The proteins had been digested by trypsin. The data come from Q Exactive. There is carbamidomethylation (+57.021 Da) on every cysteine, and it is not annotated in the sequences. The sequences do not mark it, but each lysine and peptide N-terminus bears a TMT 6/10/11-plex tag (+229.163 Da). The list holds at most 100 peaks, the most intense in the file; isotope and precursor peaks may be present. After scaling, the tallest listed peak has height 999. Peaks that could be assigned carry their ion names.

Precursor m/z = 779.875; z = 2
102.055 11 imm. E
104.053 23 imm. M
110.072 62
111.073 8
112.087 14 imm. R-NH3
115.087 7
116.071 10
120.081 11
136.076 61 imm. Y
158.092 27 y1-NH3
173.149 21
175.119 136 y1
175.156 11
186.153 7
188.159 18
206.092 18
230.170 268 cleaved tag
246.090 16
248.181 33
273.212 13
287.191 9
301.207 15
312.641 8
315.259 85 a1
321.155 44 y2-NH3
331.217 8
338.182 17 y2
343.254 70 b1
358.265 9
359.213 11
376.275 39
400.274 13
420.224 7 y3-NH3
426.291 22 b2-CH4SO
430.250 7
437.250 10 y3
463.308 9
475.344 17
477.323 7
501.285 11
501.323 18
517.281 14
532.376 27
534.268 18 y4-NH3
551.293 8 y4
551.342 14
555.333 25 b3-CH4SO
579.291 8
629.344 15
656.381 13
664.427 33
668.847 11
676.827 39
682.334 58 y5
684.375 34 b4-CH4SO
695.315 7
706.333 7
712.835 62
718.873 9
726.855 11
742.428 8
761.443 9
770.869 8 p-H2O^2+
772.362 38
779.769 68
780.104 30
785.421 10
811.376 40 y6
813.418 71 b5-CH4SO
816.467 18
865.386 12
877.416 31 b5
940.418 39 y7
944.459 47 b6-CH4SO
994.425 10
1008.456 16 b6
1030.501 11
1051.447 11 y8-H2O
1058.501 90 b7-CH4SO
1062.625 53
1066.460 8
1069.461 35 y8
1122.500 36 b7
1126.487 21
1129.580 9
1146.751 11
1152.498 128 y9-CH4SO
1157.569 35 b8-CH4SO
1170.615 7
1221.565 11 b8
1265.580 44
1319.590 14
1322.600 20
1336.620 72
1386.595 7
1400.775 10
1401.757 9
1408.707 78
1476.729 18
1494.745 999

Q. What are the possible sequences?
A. {"LM(ox)EEEMNVYR": 0.99}

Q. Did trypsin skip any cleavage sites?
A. The peptide contains none.

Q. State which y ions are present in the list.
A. y1, y2, y3, y4, y5, y6, y7 and y8.